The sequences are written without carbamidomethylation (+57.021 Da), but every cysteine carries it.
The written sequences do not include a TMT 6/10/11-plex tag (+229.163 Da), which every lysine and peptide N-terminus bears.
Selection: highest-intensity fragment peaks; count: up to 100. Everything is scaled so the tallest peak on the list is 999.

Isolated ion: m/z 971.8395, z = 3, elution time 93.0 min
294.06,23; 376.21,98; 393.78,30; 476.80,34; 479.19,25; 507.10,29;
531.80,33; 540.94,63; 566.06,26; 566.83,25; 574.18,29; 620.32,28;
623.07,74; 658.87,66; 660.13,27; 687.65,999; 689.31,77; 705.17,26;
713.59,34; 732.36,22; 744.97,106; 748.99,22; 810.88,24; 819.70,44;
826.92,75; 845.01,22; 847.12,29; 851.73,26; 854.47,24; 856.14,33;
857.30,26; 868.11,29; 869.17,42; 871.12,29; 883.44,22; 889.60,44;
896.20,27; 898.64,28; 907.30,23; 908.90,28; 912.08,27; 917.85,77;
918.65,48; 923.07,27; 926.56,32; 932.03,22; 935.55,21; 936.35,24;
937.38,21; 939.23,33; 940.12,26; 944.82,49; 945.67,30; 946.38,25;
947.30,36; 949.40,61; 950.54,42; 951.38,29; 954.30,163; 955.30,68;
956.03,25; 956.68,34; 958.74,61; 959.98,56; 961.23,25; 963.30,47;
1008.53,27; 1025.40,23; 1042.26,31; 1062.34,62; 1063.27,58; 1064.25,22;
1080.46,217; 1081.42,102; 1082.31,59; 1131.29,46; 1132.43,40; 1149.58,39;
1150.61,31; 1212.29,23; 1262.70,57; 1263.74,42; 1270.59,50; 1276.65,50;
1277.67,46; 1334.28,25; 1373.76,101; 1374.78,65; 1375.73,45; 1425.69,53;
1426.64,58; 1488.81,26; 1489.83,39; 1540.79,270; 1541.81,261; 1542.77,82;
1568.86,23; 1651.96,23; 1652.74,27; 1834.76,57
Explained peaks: 376.21: y1 +K; 620.32: y3 +IM; 1080.46: y7; 1276.65: y9 +PV; 1373.76: y10 +P; 687.65: y10 2+; 1488.81: y11 +D; 744.97: y11 2+; 1651.96: y12 +Y; 926.56: y14 2+ +SI; 574.18: b3 +SQE; 689.31: b4 +D; 949.40: b6 +PY; 1149.58: b8 +LS; 1262.70: b9 +I; 1425.69: b10 +Y; 1540.79: b11 +D; 950.54: b6 iso1; 1081.42: y7 iso1; 1150.61: b8 iso1; 1263.74: b9 iso1; 1277.67: y9 iso1; 1374.78: y10 iso1; 1426.64: b10 iso1; 1541.81: b11 iso1
Assignment: SQEDPYLSIYDPPVPDFTIMK 0.99
Calculated mass: 2912.4923 Da
Backbone bonds with an ion: 12 of 20
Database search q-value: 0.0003
Source protein: Mannose-6-phosphate isomerase (MPI, P34949)
Stretches of unproven order: S1-E3, P5-Y6, P13-V14, P15-T18, I19-M20

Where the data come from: Sample from Homo sapiens. The sample: material: cells (streptavidin-enriched proximity-labeled proteins); genotype: doxycycline-inducible AT1R-APEX overexpression; extract: biotin-streptavidin enrichment; method: TMT multiplexed labeling, Orbitrap. The digestion used trypsin. Peptides were fragmented with CID. Fragment masses are of low resolution, good to about 0.5 m/z.